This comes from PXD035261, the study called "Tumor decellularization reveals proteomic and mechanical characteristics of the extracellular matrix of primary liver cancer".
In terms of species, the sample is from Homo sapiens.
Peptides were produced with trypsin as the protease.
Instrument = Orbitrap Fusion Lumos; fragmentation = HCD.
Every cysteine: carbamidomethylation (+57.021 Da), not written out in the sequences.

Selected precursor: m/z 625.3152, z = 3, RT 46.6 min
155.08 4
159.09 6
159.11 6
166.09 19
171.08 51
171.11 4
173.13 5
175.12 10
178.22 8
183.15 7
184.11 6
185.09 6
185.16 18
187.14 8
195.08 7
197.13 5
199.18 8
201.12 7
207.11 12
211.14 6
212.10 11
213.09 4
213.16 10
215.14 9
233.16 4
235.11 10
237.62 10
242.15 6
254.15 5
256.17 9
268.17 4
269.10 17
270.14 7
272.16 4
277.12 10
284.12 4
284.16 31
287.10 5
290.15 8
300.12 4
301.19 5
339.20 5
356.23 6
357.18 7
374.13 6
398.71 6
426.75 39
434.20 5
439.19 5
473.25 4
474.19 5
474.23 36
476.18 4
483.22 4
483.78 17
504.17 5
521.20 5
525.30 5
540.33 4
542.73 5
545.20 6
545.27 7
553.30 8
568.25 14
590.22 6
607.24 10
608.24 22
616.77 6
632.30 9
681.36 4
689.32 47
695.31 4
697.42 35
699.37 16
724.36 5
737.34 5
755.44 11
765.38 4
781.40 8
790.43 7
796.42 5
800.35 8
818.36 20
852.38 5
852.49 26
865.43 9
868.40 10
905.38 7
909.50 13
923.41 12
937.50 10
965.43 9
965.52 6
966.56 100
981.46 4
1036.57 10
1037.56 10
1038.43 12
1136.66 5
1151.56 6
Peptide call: ITGLDAAGPLFEGSAPSN(+0.98)R
How sure: near certain
Mods: deamidation on N18 | Elemental formula: C81H128N22O29 | Precursor mass error: +1.1 ppm | Explained intensity: 25% | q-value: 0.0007 | From protein: Hepatic triacylglycerol lipase (LIPC, P11150) | Position in protein: 190-208 | Taxon: Homo sapiens | Precursor neutral mass: 1872.924 Da
Peak identities: {"y1": 175.12, "y2": 290.15, "y4": 474.23, "y4^2": 237.62, "y5": 545.27, "y6": 632.30, "y7": 689.32, "y8": 818.36, "y9": 965.43, "y9^2": 483.22, "b2": 215.14, "b3": 272.16, "b8": 699.37, "b9": 796.42, "b10": 909.50, "y8-18": 800.35, "b2-18": 197.13, "b3-18": 254.15, "b6-18": 553.30, "b8-18": 681.36, "a2": 187.14, "int GPL": 268.17, "int PSN(+0.98)": 300.12, "int AGPL": 339.20, "int GLDA": 357.18}